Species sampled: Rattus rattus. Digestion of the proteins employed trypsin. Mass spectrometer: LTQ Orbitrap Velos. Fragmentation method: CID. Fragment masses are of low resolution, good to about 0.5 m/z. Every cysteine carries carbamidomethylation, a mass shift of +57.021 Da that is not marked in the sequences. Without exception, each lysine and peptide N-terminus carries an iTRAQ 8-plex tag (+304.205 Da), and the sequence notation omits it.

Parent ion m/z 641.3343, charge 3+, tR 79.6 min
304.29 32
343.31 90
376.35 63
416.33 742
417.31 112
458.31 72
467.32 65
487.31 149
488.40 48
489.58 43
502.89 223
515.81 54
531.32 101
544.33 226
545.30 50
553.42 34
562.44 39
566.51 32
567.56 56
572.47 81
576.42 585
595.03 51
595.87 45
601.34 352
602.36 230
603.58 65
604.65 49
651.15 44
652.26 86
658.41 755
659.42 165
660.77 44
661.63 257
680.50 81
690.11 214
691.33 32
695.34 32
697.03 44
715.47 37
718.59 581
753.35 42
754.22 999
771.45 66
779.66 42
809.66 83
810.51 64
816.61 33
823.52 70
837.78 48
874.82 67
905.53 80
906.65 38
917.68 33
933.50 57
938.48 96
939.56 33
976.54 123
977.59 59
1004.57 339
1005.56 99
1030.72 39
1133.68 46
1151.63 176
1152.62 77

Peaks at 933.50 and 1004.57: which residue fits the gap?
The spacing of 71.07 matches alanine (A), whose residue mass is 71.04.

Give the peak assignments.
376.35	b1
416.33	y4
417.31	y4 isotope
487.31	y5
488.40	y5 isotope
502.89	b7++
544.33	y6
545.30	y6 isotope
562.44	b3
576.42	b8++
601.34	y7
658.41	y8
659.42	y8 isotope
661.63	b10++
690.11	b11++
718.59	b12++
754.22	b13++
771.45	y9
905.53	a6
933.50	b6
976.54	a7
1004.57	b7
1005.56	b7 isotope
1151.63	b8
1152.62	b8 isotope

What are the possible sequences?
AADELEAFLGGGAPGSR 0.99

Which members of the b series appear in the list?
b1, b3, b6, b7, b8, b10, b11, b12 and b13.

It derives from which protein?
Rab-like protein 6 (Rabl6, A6JT87, Rattus norvegicus), residues 705 to 721.